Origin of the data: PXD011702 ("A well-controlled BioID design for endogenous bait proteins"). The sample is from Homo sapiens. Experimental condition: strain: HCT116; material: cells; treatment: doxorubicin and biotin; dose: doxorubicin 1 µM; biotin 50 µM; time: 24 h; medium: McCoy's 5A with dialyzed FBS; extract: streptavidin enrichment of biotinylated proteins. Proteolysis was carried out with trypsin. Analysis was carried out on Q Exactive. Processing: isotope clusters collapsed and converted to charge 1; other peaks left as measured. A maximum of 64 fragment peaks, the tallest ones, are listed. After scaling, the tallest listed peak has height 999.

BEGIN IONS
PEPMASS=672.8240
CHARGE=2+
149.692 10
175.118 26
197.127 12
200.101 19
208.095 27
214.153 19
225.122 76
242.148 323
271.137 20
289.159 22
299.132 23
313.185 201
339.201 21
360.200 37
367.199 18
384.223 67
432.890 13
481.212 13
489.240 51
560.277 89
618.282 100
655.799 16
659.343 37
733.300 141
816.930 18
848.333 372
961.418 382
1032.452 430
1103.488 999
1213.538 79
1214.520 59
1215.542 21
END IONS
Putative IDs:
1) LQAALDDEEAGGR (99%)
Modified residues: none
Precursor mass error: +1.3 ppm
Bonds covered: 10 of 12
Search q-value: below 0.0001
Source protein: Heterogeneous nuclear ribonucleoprotein U (HNRNPU, Q00839)
Position in protein: 38-50
Species: Homo sapiens
Observed mass: 1343.633 Da
Residues the ladder does not order: L1-Q2
Ion assignments:
175.118 y1
289.159 y3
360.200 y4
489.240 y5
618.282 y6
733.300 y7
848.333 y8
961.418 y9
481.212 y9^2
1032.452 y10
1103.488 y11
242.148 b2
313.185 b3
384.223 b4
1213.538 y12-H2O
1214.520 y12-NH3
225.122 b2-NH3
367.199 b4-NH3
214.153 a2
200.101 int QA
271.137 int QAA